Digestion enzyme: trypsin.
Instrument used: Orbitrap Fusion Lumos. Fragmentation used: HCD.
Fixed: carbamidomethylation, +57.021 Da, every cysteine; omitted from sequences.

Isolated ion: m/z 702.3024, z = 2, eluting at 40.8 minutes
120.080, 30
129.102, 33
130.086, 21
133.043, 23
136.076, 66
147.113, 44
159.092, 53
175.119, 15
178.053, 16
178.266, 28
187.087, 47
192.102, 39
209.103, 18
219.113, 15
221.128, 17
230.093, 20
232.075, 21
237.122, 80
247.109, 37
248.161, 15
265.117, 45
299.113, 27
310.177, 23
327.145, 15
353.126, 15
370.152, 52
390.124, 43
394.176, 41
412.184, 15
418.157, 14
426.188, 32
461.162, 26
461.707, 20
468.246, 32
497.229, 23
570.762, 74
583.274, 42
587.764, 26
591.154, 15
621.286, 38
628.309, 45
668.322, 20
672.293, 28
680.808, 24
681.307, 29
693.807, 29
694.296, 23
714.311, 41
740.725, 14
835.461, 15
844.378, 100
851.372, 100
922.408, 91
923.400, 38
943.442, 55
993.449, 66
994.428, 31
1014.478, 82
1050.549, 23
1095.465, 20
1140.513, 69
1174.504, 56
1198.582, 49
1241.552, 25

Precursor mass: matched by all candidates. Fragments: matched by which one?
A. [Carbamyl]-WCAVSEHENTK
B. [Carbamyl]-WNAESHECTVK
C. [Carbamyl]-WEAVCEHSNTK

A, which is [Carbamyl]-WCAVSEHENTK.

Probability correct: 90%
Peak labels: 129.10 is y1-H2O+ | 130.09 is y1-NH3+ | 133.04 is imm. C(cam) | 147.11 is y1+ | 159.09 is imm. W | 230.09 is b1+ | 248.16 is y2+ | 390.12 is b2+ | 461.16 is b3+ | 587.76 is y10++ | 628.31 is y5+ | 844.38 is y7+ | 943.44 is y8+ | 1014.48 is y9+ | 1174.50 is y10+